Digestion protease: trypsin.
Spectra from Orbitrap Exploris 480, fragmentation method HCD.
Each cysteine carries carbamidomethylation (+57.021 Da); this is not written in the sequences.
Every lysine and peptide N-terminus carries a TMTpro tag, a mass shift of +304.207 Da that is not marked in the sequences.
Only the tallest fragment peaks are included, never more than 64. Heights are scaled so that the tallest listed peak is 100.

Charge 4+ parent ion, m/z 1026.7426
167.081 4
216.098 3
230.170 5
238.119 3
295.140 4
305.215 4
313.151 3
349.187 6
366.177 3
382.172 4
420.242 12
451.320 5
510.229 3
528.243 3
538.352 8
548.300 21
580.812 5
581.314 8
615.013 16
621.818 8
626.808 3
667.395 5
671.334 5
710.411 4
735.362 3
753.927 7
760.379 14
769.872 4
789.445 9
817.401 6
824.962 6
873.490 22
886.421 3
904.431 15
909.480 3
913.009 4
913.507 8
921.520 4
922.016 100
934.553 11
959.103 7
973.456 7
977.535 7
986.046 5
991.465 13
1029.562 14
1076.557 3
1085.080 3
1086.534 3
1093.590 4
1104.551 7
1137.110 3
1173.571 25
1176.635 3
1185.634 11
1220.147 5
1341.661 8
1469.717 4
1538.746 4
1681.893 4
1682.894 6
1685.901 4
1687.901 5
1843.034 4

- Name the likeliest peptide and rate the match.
  DQPDGSSLS(ph)PAQS(ph)PSQSQPPAASSLREPGLESK, strong

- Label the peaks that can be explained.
  m/z 216.098: SQ internal
m/z 295.140: PSQ-H2O internal
m/z 305.215: tag ion
m/z 313.151: PSQ internal
m/z 420.242: b1
m/z 451.320: y1
m/z 528.243: PSQSQ internal
m/z 538.352: y2
m/z 548.300: b2
m/z 615.013: y15+++
m/z 667.395: y3
m/z 710.411: y10++
m/z 753.927: y11++
m/z 760.379: b4
m/z 789.445: y12++
m/z 817.401: b5
m/z 824.962: y13++
m/z 873.490: y14++
m/z 886.421: b6-H2O
m/z 904.431: b6
m/z 913.009: y15-H2O++
m/z 913.507: y15-NH3++
m/z 922.016: y15++
m/z 934.553: y6
m/z 973.456: b7-H2O
m/z 977.535: y16-NH3++
m/z 986.046: y16++
m/z 991.465: b7
m/z 1029.562: y17++
m/z 1076.557: a8
m/z 1085.080: y18-NH3++
m/z 1086.534: b8-H2O
m/z 1093.590: y18++
m/z 1104.551: b8
m/z 1137.110: y19++
m/z 1173.571: b9-H3PO4
m/z 1176.635: y20-H2O++
m/z 1185.634: y20++
m/z 1220.147: y21-H3PO4++
m/z 1341.661: b11-H3PO4
m/z 1469.717: b12-H3PO4
m/z 1843.034: y15